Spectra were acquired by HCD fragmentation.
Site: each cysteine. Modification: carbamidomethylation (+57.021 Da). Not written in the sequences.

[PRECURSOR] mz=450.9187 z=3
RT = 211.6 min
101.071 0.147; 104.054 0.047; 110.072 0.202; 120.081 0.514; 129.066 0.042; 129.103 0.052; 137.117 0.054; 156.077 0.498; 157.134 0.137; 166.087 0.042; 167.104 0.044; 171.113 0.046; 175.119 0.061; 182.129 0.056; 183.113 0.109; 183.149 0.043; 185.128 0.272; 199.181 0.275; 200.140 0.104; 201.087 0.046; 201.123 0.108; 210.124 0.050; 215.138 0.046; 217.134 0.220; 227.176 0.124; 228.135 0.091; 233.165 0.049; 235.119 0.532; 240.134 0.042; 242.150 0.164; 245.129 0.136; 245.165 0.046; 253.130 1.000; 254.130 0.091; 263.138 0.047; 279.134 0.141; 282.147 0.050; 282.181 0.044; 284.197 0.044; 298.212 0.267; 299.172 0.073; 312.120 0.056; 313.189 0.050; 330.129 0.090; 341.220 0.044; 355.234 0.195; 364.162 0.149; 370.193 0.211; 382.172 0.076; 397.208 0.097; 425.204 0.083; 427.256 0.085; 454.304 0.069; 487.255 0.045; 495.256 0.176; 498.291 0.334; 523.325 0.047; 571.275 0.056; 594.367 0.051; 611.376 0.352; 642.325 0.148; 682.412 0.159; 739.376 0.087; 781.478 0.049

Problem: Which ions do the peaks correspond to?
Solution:
156.077: y1 +H
253.130: y2 +P
382.172: y3 +E
495.256: y4 +L
642.325: y5 +F
739.376: y6 +P
370.193: y6^2+
227.176: b2 +LL
355.234: b3 +Q
454.304: b4 +V
235.119: y2-18
364.162: y3-18
594.367: b6-18
199.181: a2
171.113: internal-VA
200.140: internal-QV-28
217.134: internal-PF-28
228.135: internal-QV
242.150: internal-LQ
245.129: internal-PF
299.172: internal-QVA
341.220: internal-LQV
487.255: internal-PFLE
101.071: immonium Q
110.072: immonium H
120.081: immonium F

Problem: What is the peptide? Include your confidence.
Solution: LLQVASPFLEPH
Match probability: 0.99